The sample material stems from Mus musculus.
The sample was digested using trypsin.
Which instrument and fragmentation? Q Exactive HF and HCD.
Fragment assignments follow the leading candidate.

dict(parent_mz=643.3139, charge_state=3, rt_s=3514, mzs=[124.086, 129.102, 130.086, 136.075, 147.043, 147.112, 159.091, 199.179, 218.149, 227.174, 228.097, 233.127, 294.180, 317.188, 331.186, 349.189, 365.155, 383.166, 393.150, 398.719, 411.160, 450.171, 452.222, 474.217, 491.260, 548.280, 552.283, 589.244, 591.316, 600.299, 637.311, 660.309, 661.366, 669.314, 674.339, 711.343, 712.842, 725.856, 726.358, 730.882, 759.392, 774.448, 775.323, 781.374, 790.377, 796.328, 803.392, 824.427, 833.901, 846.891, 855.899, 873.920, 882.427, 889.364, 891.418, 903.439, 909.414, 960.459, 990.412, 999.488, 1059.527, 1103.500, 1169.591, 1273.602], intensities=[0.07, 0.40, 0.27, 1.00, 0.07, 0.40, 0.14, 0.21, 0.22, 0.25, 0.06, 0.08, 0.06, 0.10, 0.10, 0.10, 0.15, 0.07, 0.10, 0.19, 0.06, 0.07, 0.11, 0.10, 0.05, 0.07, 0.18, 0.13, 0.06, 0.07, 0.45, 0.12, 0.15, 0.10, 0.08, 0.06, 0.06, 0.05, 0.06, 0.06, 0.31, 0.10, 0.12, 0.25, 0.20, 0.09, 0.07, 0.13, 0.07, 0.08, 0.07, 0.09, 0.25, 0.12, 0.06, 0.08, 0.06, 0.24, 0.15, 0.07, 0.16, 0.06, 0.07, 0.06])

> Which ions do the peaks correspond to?
129.102 = y1-18, 130.086 = y1-17, 147.112 = y1, 218.149 = y2, 349.189 = y3, 383.166 = a4, 393.150 = b4-18, 411.160 = b4, 450.171 = b5-18, 552.283 = y15^3, 591.316 = y5, 600.299 = y17^3, 637.311 = precursor-18^3, 660.309 = b13-18^2, 669.314 = b13^2, 674.339 = y12^2, 725.856 = b14^2, 726.358 = b14^2 iso1, 730.882 = y13^2, 759.392 = y14^2, 781.374 = b15-18^2, 790.377 = b15^2, 803.392 = y7, 846.891 = b16-18^2, 855.899 = b16^2, 891.418 = b17^2, 999.488 = y9-17

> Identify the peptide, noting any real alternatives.
1. EGSHGLSMLGRPDIEMAK (99%)